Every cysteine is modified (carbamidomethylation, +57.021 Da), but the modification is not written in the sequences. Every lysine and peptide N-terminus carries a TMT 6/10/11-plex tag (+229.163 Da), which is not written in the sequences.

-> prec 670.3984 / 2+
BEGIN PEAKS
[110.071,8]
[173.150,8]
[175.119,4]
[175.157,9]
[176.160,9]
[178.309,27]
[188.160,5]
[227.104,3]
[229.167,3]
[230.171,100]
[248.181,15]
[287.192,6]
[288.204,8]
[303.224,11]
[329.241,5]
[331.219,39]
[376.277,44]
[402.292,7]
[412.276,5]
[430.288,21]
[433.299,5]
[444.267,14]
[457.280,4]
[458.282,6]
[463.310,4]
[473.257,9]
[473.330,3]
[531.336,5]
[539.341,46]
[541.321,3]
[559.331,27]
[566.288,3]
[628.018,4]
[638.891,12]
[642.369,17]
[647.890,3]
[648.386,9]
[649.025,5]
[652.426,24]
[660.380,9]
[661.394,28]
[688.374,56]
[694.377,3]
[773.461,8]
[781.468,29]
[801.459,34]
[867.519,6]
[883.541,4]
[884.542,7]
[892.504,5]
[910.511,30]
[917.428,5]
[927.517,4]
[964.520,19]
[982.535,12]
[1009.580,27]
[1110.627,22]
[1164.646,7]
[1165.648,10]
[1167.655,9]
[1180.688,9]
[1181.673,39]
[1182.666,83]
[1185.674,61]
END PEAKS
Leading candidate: TVEEIYK
Est. probability: 99%
Chemical formula: C56[13C]8H104N10[15N]2O18
Precursor mass error: +1.6 ppm
Matched intensity: 54%
Bond coverage: 6 of 6
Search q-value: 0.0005
Precursor neutral mass: 1338.782 Da
Order not fixed by the main ion series: none
Peak annotations: 230.171: cleaved tag, 303.224: a1, 331.219: b1, 376.277: y1, 402.292: a2, 412.276: b2-H2O, 430.288: b2, 531.336: a3, 539.341: y2, 541.321: b3-H2O, 559.331: b3, 652.426: y3, 660.380: a4, 661.394: precursor-H2O++, 688.374: b4, 773.461: a5, 781.468: y4, 801.459: b5, 892.504: y5-H2O, 910.511: y5, 964.520: b6, 1009.580: y6

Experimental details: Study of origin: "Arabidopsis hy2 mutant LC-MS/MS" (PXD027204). The sample comes from Arabidopsis thaliana. Protease for the digest: trypsin. Setup: Orbitrap Fusion Lumos, HCD.